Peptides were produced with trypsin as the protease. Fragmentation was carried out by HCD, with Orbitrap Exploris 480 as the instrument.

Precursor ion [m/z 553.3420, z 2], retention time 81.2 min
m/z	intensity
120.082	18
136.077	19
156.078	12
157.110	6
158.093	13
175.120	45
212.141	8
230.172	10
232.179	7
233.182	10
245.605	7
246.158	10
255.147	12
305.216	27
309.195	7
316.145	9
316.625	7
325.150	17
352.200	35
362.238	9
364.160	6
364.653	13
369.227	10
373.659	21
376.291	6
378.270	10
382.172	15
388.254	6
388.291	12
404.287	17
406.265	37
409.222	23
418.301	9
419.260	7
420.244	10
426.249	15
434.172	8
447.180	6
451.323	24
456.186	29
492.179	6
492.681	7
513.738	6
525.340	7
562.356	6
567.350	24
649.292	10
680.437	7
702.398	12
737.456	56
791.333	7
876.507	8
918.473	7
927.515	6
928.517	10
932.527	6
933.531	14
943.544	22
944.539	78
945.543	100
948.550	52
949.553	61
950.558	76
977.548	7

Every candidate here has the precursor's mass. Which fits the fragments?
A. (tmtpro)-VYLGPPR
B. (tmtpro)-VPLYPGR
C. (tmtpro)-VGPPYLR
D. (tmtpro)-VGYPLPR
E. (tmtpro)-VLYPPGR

A, i.e. (tmtpro)-VYLGPPR.

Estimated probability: 95%
Fragment matches:
m/z 136.077: immonium Y
m/z 157.110: y1-18
m/z 158.093: y1-17
m/z 175.120: y1
m/z 255.147: y2-17
m/z 305.216: cleaved tag
m/z 352.200: y3-17
m/z 369.227: y3
m/z 376.291: a1
m/z 404.287: b1
m/z 409.222: y4-17
m/z 426.249: y4
m/z 567.350: b2
m/z 680.437: b3
m/z 702.398: y6
m/z 737.456: b4